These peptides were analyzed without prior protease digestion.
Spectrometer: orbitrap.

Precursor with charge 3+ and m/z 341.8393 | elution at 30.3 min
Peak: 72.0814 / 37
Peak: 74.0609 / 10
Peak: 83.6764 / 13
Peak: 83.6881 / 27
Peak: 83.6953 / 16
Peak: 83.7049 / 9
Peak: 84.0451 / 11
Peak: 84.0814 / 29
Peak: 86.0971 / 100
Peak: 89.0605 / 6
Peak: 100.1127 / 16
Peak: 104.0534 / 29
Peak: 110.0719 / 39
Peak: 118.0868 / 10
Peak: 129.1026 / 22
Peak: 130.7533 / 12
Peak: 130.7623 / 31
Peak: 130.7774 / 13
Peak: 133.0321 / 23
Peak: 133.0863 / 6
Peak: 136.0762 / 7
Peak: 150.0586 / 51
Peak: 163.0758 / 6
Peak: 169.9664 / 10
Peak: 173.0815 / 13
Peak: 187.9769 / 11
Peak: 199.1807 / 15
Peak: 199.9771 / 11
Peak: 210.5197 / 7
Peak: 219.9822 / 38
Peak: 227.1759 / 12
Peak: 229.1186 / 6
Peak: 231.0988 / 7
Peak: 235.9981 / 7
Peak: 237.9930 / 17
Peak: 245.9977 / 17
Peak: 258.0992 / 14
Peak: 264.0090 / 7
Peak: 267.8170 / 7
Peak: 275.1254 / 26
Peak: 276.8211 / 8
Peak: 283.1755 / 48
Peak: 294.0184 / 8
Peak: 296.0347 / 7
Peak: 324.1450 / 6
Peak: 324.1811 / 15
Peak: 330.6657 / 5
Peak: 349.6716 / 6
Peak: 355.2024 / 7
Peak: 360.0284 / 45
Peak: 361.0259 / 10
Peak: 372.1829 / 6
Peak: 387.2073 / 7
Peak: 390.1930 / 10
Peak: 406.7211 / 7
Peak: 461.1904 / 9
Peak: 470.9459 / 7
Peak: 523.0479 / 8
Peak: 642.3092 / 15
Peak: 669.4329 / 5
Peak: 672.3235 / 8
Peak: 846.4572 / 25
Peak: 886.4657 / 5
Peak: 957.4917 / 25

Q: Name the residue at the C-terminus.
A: Residue: methionine (M).

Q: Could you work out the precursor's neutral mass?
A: 1022.496 Da, which is the difference m/z − 1.00728 multiplied by 3.

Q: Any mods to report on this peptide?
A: No reportable modification.

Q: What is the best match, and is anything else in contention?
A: HHADKALTM - 99%

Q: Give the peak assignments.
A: y1 = 150.06 | b2 = 275.13 | b4 = 461.19 | b4^2+ = 231.10 | b6^2+ = 330.67 | b7^2+ = 387.21 | b6-H2O = 642.31 | immonium T = 74.06 | immonium K-NH3 = 84.08 | immonium L/I = 86.10 | immonium M = 104.05 | immonium H = 110.07

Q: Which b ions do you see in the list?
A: b2, b4, b6 and b7.

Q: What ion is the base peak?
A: The peak at m/z 86.0971 belongs to immonium L/I, i.e. the immonium ion of leucine or isoleucine.